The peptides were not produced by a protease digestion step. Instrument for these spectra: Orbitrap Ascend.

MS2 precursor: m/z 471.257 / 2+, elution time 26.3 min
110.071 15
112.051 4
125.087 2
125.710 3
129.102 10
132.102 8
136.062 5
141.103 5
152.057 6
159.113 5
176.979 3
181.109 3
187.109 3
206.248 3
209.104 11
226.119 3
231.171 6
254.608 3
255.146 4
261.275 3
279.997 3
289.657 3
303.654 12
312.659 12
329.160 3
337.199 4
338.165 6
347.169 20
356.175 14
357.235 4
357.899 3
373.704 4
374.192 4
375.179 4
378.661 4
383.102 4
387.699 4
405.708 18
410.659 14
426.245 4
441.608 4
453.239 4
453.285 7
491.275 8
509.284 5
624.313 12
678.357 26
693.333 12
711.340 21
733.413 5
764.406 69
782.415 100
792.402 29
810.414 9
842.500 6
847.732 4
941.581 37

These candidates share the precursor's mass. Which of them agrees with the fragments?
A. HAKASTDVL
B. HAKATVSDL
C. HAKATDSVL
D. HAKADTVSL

C.

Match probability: 0.99
Annotated peaks:
Imm-H	110.07
y1	132.10
a2	181.11
b2	209.10
y2	231.17
b5++	255.15
b6-H2O++	303.65
b6++	312.66
b3	337.20
b7-H2O++	347.17
b7++	356.18
b8++	405.71
b5-H2O	491.28
b5	509.28
b6	624.31
b7-H2O	693.33
b7	711.34
y7	733.41
a8	782.42
b8-H2O	792.40
b8	810.41